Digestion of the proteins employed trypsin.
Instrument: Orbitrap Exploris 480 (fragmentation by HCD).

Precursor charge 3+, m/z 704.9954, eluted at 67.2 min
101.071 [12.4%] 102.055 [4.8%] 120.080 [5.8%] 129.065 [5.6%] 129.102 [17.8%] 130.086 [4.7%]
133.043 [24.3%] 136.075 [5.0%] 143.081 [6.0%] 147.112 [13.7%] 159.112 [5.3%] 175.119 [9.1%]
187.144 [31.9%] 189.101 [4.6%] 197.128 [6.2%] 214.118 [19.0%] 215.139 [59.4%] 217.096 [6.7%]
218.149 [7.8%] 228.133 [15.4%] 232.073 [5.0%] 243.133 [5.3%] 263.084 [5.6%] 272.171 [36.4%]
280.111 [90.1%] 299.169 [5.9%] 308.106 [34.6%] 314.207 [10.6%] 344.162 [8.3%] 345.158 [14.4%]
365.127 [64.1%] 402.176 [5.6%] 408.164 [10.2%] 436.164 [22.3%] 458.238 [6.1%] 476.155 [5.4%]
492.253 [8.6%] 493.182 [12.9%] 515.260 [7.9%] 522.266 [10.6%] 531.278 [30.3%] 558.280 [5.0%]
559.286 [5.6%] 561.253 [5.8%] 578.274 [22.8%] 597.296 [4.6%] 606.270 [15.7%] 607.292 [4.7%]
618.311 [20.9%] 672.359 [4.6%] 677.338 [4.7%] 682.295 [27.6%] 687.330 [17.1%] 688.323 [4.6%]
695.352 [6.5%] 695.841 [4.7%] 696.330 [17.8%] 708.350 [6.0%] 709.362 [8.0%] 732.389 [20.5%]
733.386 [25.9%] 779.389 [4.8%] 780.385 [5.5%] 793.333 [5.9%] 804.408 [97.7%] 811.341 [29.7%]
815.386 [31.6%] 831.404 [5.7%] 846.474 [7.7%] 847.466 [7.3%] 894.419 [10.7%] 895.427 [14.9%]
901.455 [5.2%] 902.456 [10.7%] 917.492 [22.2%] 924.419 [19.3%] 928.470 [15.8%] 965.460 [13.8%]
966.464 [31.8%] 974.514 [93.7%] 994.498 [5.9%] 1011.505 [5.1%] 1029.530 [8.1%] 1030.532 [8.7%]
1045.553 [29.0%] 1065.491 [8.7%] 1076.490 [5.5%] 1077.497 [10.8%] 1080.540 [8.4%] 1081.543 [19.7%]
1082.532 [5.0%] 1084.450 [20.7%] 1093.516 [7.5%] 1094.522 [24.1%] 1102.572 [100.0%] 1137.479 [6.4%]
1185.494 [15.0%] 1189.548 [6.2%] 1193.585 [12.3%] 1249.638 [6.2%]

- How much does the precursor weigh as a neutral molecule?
  Take the m/z, subtract 1.00728, multiply what remains by 3, and you get 2111.964 Da.

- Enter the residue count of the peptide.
  Residue count: 18.

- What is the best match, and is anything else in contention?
  KSVQDEQITC[Carbamidomethyl]LEC[Carbamidomethyl]GGNFK
Reliability: 0.99
Could also be: nothing close

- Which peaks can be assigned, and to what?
  - imm Q, 101.071
- imm E, 102.055
- imm F, 120.080
- y1-H2O, 129.102
- y1-NH3, 130.086
- imm C(cam), 133.043
- y1, 147.112
- b9²⁺, 515.260
- y5, 522.266
- b5, 558.280
- y6, 682.295
- b6, 687.330
- y7-H2O, 793.333
- y7, 811.341
- b7, 815.386
- y8, 924.419
- b8, 928.470
- b9-H2O, 1011.505
- b9, 1029.530
- b9 M+1, 1030.532
- y9, 1084.450
- y10, 1185.494
- b10, 1189.548
Probable co-eluting peptide: C[Carbamidomethyl]FGAGIVSSPSEAK (2+, m/z 705.34): y2 218.149, b2 308.106, b3 365.127, b4 436.164, b5 493.182, y5 531.278, b6 606.270, y6 618.311, y8 804.408, y9 917.492, y10 974.514, y11 1045.553, y12 1102.572, y13 1249.638